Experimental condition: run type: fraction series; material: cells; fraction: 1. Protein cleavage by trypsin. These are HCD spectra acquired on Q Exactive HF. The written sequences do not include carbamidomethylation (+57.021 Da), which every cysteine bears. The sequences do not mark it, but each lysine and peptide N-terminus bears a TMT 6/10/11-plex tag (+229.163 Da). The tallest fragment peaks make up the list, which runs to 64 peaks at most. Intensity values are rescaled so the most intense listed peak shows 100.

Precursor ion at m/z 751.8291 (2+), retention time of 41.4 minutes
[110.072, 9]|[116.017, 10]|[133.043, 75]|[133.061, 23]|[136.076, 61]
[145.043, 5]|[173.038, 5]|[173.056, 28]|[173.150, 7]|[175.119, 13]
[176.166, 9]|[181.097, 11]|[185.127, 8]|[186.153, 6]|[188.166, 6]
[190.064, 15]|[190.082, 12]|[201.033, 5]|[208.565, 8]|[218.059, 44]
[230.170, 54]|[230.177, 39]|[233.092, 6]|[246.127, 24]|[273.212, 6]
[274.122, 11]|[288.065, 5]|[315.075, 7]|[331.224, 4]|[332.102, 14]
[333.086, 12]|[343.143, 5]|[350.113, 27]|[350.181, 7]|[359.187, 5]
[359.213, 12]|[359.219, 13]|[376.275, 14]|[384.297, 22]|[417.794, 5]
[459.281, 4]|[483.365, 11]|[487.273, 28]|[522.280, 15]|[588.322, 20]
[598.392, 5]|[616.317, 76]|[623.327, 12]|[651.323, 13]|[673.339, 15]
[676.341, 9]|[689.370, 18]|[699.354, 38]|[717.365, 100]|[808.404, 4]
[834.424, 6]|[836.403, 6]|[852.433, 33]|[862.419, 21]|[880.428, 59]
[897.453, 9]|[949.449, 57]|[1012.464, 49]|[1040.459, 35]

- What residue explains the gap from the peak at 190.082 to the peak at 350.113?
  Gap: 160.031 | Match: cysteine (C) with carbamidomethylation | Residue mass: 160.031

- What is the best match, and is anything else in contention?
  EQETYCICGN
Match confidence: 99%
Not ruled out: none

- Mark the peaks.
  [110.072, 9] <none>|[116.017, 10] <none>|[133.043, 75] <immonium C(cam)>|[133.061, 23] <y1>|[136.076, 61] <immonium Y>
[145.043, 5] <none>|[173.038, 5] <none>|[173.056, 28] <y2-NH3>|[173.150, 7] <none>|[175.119, 13] <none>
[176.166, 9] <none>|[181.097, 11] <none>|[185.127, 8] <none>|[186.153, 6] <none>|[188.166, 6] <none>
[190.064, 15] <int CG-CO>|[190.082, 12] <y2>|[201.033, 5] <none>|[208.565, 8] <none>|[218.059, 44] <int CG>
[230.170, 54] <tag ion>|[230.177, 39] <none>|[233.092, 6] <none>|[246.127, 24] <int CI-CO>|[273.212, 6] <none>
[274.122, 11] <int CI>|[288.065, 5] <none>|[315.075, 7] <none>|[331.224, 4] <none>|[332.102, 14] <y3-H2O>
[333.086, 12] <y3-NH3>|[343.143, 5] <none>|[350.113, 27] <y3>|[350.181, 7] <none>|[359.187, 5] <none>
[359.213, 12] <b1>|[359.219, 13] <none>|[376.275, 14] <none>|[384.297, 22] <none>|[417.794, 5] <none>
[459.281, 4] <a2>|[483.365, 11] <none>|[487.273, 28] <b2>|[522.280, 15] <none>|[588.322, 20] <a3>
[598.392, 5] <none>|[616.317, 76] <b3>|[623.327, 12] <none>|[651.323, 13] <none>|[673.339, 15] <none>
[676.341, 9] <none>|[689.370, 18] <a4>|[699.354, 38] <b4-H2O>|[717.365, 100] <b4>|[808.404, 4] <none>
[834.424, 6] <none>|[836.403, 6] <none>|[852.433, 33] <a5>|[862.419, 21] <b5-H2O>|[880.428, 59] <b5>
[897.453, 9] <none>|[949.449, 57] <none>|[1012.464, 49] <a6>|[1040.459, 35] <b6>

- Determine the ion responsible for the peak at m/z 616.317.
  The ion at m/z 616.317 is b3, corresponding to the first 3 residues (EQE), charge 1+.

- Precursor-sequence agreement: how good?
  theoretical_mz=751.8263; error=+3.7 ppm.

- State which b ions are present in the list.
  b1, b2, b3, b4, b5 and b6.

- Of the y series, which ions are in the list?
  y1, y2 and y3.